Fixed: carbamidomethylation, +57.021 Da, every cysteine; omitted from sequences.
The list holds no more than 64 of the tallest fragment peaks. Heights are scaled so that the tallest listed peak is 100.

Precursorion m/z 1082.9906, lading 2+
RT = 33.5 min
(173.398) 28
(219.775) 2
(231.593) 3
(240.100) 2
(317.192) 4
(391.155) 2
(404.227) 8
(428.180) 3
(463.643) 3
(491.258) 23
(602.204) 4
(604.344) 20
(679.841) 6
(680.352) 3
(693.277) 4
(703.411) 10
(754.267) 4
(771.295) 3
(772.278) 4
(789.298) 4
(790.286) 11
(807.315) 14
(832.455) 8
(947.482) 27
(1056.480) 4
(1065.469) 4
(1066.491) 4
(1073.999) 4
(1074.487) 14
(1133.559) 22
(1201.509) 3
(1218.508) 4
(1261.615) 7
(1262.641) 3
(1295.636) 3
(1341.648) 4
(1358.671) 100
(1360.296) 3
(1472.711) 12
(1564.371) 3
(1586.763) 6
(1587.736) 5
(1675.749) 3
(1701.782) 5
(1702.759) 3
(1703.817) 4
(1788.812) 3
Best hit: STTSSDNNPQWDEVLSSAAR [confident]
Modified residues: none | Formula: C88H137N27O37 | Intensity explained: 76% | Cleavages seen: 14 of 19 | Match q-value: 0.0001 | Taxon: Ferrimicrobium acidiphilum | Measured neutral mass: 2163.967 Da | Residues whose order the peaks leave open: S1-S4, A18-R20
Assignments:
(173.398) 28 [?]
(219.775) 2 [?]
(231.593) 3 [?]
(240.100) 2 [?]
(317.192) 4 [y3]
(391.155) 2 [?]
(404.227) 8 [y4]
(428.180) 3 [?]
(463.643) 3 [?]
(491.258) 23 [y5]
(602.204) 4 [?]
(604.344) 20 [y6]
(679.841) 6 [y12^2+]
(680.352) 3 [?]
(693.277) 4 [b7]
(703.411) 10 [y7]
(754.267) 4 [?]
(771.295) 3 [?]
(772.278) 4 [?]
(789.298) 4 [b8-18]
(790.286) 11 [b8-17]
(807.315) 14 [b8]
(832.455) 8 [y8]
(947.482) 27 [y9]
(1056.480) 4 [?]
(1065.469) 4 [?]
(1066.491) 4 [?]
(1073.999) 4 [prec-18^2+]
(1074.487) 14 [prec-17^2+]
(1133.559) 22 [y10]
(1201.509) 3 [?]
(1218.508) 4 [b11]
(1261.615) 7 [y11]
(1262.641) 3 [?]
(1295.636) 3 [?]
(1341.648) 4 [y12-17]
(1358.671) 100 [y12]
(1360.296) 3 [?]
(1472.711) 12 [y13]
(1564.371) 3 [?]
(1586.763) 6 [y14]
(1587.736) 5 [?]
(1675.749) 3 [?]
(1701.782) 5 [y15]
(1702.759) 3 [?]
(1703.817) 4 [?]
(1788.812) 3 [y16]

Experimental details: The biological source of the sample is Ferrimicrobium acidiphilum DSM 19497. Conditions of this sample: run type: fraction series; strain: DSM 19497; material: cells; fraction: basic reverse phase fraction 08. Digestion of the proteins employed trypsin. The peptide ions were fragmented by HCD; the mass spectrometer was Orbitrap Fusion.